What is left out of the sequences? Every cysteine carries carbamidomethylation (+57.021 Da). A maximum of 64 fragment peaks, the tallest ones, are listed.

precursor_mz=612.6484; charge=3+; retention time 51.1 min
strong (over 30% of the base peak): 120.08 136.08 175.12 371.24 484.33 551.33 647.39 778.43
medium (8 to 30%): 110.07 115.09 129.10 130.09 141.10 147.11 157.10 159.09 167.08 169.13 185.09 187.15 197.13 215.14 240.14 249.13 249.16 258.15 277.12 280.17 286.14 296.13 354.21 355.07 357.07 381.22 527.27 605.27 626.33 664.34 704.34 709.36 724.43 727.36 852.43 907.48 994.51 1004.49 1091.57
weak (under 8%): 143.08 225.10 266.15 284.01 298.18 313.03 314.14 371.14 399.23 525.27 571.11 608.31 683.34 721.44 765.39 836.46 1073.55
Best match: PSLTSGTTPSEMYLPVR
Conf.: very strong, 99%
Could also be: none found
Mods: none | Elemental formula: C80H130N20O27S | Monoisotopic mass: 1834.9135 Da | Error: +5.4 ppm | Matched intensity: 60% | Bonds covered: 11 of 16 | Protein: Arf-GAP with SH3 domain, ANK repeat and PH domain-containing protein 3 (ASAP3, Q8TDY4) | Residues: 831-847
Peaks accounted for:
imm. Y: 136.08
a2: 157.10
b2-18: 167.08
internal-PV-28: 169.13
y1: 175.12
b2: 185.09
internal-LT-28: 187.15
internal-PV: 197.13
internal-LT: 215.14
b3-18: 280.17
internal-TPS: 286.14
internal-PSE-18: 296.13
b3: 298.18
internal-PSE: 314.14
y3-17: 354.21
y3: 371.24
b4-18: 381.22
b4: 399.23
y4: 484.33
b6-18: 525.27
b7-18: 626.33
y5: 647.39
b8-18: 727.36
y6: 778.43
y7: 907.48
y8: 994.51
y9-18: 1073.55
y9: 1091.57

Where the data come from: In terms of species, the sample is from Homo sapiens. The proteins had been digested by trypsin. Tandem mass spectra were obtained by HCD.